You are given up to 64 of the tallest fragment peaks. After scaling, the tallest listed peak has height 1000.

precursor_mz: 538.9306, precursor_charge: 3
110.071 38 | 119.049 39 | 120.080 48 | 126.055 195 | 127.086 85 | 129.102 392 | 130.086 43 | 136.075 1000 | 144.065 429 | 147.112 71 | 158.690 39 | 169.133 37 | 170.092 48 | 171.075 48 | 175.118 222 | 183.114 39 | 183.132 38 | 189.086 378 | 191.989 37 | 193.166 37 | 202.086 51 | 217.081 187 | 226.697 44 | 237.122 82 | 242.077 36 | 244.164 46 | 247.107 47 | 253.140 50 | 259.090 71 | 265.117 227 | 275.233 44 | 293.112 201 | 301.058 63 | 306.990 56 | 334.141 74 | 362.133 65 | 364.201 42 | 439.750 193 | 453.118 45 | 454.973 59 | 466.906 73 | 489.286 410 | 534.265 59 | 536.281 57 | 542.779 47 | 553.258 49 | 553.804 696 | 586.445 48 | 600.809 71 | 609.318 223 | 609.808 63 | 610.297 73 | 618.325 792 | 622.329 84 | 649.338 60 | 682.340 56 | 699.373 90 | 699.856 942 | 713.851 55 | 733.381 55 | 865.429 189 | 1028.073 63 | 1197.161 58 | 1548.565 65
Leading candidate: DTYEEVKQAGRYR (confidence 99%)
PTMs: none
Precursor error: -6.1 ppm
Matched intensity: 63%
Measured neutral mass: 1613.770 Da
Order taken from the database: D1-T2, K7-Y12
Ion assignments:
  136.075 immonium Y
  699.856 y11^2+
  618.325 y10^2+
  553.804 y9^2+
  489.286 y8^2+
  189.086 a2
  265.117 TY internal
  609.318 y10-H2O^2+
  175.118 y1
  293.112 YE internal
  439.750 y7^2+
  217.081 b2
  237.122 TY-CO internal
  466.906 y11^3+
  259.090 EE internal
  362.133 b3-H2O
  609.808 y10-NH3^2+
  247.107 TY-H2O internal

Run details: The sample under study is from Homo sapiens. Proteins were proteolysed with trypsin. The experiment used HCD for fragmentation.